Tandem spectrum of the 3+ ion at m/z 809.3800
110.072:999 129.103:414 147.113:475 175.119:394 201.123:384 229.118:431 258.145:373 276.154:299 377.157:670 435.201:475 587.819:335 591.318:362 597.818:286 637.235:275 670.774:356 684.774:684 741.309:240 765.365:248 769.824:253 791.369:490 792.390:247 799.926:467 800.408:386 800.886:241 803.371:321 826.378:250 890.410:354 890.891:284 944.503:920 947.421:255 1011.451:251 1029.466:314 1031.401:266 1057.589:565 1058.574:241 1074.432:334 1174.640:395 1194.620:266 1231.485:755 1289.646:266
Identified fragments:
- y1, 147.11
- y2, 276.15
- y8, 944.50
- y9, 1057.59
- y10^2, 597.82
- b15^2, 890.89
- b16^2, 947.42
- y1-18, 129.10
- y2-18, 258.15
- b3-18, 377.16
- b5-18, 637.24
- p-18^3, 803.37
- immonium H, 110.07
Top candidate: EQHMEHQ(-nh3)EAEHLGLQLEQEK (unlikely, 25%) or something else (likely, 75%)

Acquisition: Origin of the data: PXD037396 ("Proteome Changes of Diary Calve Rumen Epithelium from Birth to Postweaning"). Material from Bos taurus was analysed. Recorded for this sample: strain: Holstein; material: rumen epithelium. Peptides were produced with trypsin as the protease. Spectra from Q Exactive HF, fragmentation method HCD.